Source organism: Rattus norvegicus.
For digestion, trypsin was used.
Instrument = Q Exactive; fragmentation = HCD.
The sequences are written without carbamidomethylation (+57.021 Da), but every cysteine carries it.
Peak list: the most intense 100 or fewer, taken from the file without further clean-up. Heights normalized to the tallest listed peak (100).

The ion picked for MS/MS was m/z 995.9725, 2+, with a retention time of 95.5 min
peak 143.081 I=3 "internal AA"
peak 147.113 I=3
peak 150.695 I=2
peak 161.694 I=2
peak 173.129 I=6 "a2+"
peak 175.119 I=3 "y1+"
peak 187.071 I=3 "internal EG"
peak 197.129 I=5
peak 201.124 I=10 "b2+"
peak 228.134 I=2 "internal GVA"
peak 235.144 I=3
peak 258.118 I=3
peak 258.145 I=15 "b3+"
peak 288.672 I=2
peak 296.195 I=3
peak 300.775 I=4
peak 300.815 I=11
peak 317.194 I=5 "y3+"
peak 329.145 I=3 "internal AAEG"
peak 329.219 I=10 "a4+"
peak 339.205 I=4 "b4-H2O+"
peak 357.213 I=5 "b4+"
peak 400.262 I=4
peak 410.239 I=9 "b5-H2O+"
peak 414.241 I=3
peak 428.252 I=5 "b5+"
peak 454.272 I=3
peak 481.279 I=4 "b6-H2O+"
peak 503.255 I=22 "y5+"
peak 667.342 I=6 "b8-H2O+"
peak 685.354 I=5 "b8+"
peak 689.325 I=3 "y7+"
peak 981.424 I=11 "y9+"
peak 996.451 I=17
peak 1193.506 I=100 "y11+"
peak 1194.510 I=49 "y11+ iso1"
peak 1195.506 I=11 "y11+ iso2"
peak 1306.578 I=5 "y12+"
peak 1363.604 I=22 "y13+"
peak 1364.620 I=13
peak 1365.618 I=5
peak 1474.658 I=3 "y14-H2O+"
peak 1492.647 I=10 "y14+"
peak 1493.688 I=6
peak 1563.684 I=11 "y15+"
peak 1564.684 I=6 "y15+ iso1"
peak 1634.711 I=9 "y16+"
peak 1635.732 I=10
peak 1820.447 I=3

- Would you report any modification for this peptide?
  Modified: yes (deamidation on Q12).

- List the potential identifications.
    SLGVAAEGIPDQ[+0.9840]YADGEAAR | highly likely, 95%

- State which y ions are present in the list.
  y1, y3, y5, y7, y9, y11, y12, y13, y14, y15 and y16.

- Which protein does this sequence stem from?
  Glycine N-methyltransferase (Gnmt, P13255), residues 10 to 29.

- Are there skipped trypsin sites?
  No, none.